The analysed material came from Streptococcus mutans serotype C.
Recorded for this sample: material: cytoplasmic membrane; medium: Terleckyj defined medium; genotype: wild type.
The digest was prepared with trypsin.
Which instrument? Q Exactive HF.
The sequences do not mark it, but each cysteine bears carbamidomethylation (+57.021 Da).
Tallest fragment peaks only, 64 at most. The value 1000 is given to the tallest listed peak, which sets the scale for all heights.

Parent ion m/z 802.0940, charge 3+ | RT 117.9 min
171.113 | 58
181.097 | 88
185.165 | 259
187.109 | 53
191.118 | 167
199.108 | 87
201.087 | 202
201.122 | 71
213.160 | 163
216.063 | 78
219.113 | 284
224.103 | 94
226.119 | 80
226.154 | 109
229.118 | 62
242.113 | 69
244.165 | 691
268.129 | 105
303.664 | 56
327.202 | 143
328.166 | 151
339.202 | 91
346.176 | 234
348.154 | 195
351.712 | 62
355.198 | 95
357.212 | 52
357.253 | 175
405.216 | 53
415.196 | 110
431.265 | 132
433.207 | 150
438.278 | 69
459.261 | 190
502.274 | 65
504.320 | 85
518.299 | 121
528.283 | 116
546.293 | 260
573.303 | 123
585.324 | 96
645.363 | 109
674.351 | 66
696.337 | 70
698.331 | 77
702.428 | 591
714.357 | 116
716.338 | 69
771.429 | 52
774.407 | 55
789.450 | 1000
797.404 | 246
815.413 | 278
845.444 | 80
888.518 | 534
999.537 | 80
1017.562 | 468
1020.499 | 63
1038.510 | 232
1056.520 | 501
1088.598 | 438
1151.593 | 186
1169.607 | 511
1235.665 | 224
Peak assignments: y2 244.17, y3 357.25, y4 504.32, y6 2+ 351.71, y7 789.45, y8 888.52, y9 1017.56, y10 1088.60, y11 1235.67, b2 213.16, b4 357.21, b6 585.32, b8 815.41, b11 1056.52, b12 1169.61, y2-H2O 226.15, b4-H2O 339.20, b8-H2O 797.40, b11-H2O 1038.51, b12-H2O 1151.59, a2 185.17, int GI 171.11, int TP-H2O 181.10, int SV 187.11, int FA-CO 191.12, int TP 199.11, int AE 201.09, int VE-CO 201.12, int FA 219.11, int PSG-H2O 224.10, int VE 229.12, int PSG 242.11, int PTF-H2O 328.17, int PTF 346.18, int FAE 348.15, int PSGI 355.20, int SPTF 433.21, int PTFL 459.26, int PSGIFA 573.30
Top hit: LVGSVEETPSGIFAEVSPTFLPK (prob. 99%)
Mods: none
Monoisotopic mass: 2403.2573 Da
Mass error: +1.2 ppm
Explained intensity: 76%
Backbone bonds with an ion: 14 of 22
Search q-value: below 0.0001
Protein: Homoserine dehydrogenase (IGS65_003390, A0AAX1K4B2)
Position in protein: 249-271
Taxon: Streptococcus mutans
Precursor neutral mass: 2403.260 Da